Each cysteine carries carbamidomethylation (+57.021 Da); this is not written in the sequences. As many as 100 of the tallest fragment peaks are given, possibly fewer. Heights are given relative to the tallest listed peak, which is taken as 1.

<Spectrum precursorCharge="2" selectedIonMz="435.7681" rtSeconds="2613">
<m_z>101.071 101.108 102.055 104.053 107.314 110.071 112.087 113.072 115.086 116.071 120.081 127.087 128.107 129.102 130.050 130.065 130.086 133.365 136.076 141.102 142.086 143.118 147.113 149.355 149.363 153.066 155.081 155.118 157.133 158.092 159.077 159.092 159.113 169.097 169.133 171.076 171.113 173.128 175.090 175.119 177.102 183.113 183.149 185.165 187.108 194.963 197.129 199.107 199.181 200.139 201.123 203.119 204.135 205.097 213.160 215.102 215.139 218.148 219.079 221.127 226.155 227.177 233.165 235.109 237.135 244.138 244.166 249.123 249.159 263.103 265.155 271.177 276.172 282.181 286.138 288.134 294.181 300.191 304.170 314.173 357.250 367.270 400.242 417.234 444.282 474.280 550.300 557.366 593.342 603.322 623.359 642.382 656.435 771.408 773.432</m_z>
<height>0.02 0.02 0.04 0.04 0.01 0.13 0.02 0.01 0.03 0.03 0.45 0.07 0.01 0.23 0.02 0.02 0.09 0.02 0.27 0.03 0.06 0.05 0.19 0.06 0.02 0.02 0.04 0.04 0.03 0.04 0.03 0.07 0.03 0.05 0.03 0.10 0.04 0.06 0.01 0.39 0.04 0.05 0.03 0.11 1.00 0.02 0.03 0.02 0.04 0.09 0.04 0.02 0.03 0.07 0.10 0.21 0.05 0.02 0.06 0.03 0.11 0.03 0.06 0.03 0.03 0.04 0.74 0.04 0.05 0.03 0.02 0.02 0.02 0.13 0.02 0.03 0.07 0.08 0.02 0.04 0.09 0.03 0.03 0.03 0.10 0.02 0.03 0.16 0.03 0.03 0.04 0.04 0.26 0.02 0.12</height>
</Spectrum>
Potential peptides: {"DVVLSLPK": "very high"}
Molecular formula: C40H71N9O12; Calculated mass: 869.5222 Da; Error: -0.7 ppm; Intensity explained: 45%; Cleavages seen: 6 of 7; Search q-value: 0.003; Neutral mass: 869.522 Da; Order taken from the database: D1-V2
Annotation: imm K 101.108; y1-18 129.102; y1-17 130.086; y1 147.113; a2 187.108; b2 215.102; y2-18 226.155; y2 244.166; internal-VLS-18 282.181; internal-VLS 300.191; b3 314.173; y3 357.250; y4 444.282; y5 557.366; y6 656.435

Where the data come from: Proteolysis: trypsin. Measured on Orbitrap Fusion Lumos.